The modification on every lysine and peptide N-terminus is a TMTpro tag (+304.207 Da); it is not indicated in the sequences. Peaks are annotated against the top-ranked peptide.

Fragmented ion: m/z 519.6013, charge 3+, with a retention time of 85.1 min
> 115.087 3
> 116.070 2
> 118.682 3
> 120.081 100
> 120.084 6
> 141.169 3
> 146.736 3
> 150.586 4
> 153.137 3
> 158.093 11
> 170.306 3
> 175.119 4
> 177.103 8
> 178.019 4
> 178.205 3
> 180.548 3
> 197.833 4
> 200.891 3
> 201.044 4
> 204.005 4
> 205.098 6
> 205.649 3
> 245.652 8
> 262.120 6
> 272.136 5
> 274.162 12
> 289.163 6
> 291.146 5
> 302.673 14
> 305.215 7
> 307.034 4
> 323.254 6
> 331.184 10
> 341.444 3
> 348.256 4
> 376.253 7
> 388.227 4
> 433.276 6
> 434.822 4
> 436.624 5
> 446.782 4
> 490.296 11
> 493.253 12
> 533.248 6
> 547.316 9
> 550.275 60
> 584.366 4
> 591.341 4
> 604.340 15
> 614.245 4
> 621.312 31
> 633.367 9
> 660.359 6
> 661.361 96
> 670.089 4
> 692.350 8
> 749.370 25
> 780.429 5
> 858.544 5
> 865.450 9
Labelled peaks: y1 at 175.12, y3 at 289.16, y5 at 493.25, y6 at 550.28, y7 at 621.31, y8 at 692.35, y9 at 749.37, b1 at 376.25, b2 at 433.28, b3 at 490.30, b4 at 547.32, b5 at 604.34, b6 at 661.36, b8 at 865.45, y1-NH3 at 158.09, y3-NH3 at 272.14, y6-NH3 at 533.25, a1 at 348.26, a6 at 633.37, int GF-CO at 177.10, int GF at 205.10, int GGF at 262.12, F immonium at 120.08, tag ion at 305.22
Match: AGGGGGFGAAGGFGGR
Confidence: 0.99
PTMs: only the fixed ones; Molecular formula: C61[13C]7H102N20[15N]2O20; Cleavages seen: 13 of 15; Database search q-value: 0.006; Protein: Keratin, type II cytoskeletal 2 epidermal (KRT2, P35908); Location: 77-92; Species: Homo sapiens; Order not fixed by the main ion series: G12-F13

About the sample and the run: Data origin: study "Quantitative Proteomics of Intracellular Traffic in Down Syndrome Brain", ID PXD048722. The sample was taken from Mus musculus. Cortex synaptic (Triton-insoluble) fraction; urea/thiourea extraction, barocycler trypsin digestion, TMTpro 16plex labelling, high-pH reversed-phase fractionation with concatenation; nanoLC C18 on Orbitrap Eclipse with FAIMS (CV -45/-60/-75), HCD MS2. Conditions of this sample: strain: Ts65Dn x B6C3F1 offspring; material: cerebral cortex synaptic fraction; extract: Triton-insoluble synaptic fraction. Peptides were generated by digestion with trypsin.